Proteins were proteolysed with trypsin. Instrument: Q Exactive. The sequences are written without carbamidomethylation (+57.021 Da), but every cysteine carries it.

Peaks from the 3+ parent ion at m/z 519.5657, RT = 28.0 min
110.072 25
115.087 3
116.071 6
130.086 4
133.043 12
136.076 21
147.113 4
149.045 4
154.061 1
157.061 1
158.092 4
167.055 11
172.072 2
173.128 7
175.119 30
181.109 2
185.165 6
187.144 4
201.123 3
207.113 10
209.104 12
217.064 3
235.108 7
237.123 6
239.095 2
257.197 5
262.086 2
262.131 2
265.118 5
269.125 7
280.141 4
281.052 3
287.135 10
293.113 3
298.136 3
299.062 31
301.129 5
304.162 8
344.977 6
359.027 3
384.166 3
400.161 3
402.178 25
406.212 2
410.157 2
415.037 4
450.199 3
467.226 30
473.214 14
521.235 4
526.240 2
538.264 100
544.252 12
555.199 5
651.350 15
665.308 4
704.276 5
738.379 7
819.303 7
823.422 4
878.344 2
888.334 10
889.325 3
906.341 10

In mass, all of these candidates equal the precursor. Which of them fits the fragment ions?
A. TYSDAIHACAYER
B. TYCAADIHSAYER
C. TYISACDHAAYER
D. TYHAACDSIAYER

D = TYHAACDSIAYER. The b and y ion matches total 5 for A, 5 for B, 5 for C and 14 for D.

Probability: 0.99
Labelled peaks:
m/z 538.264: y4
m/z 467.226: y3
m/z 175.119: y1
m/z 110.072: immonium H
m/z 402.178: b3
m/z 136.076: immonium Y
m/z 651.350: y5
m/z 473.214: b4
m/z 544.252: b5
m/z 209.104: internal-HA
m/z 133.043: immonium C(cam)
m/z 888.334: b8-18
m/z 906.341: b8
m/z 207.113: internal-AY-28
m/z 287.135: y2-17
m/z 304.162: y2
m/z 173.128: internal-SI-28
m/z 819.303: b7
m/z 235.108: internal-AY
m/z 738.379: y6
m/z 237.123: a2
m/z 265.118: b2
m/z 301.129: internal-YH
m/z 704.276: b6
m/z 280.141: internal-HAA
m/z 158.092: y1-17
m/z 521.235: y4-17
m/z 450.199: y3-17
m/z 384.166: b3-18
m/z 293.113: internal-YE
m/z 201.123: internal-SI
m/z 878.344: a8
m/z 526.240: b5-18
m/z 181.109: internal-HA-28
m/z 410.157: b7^2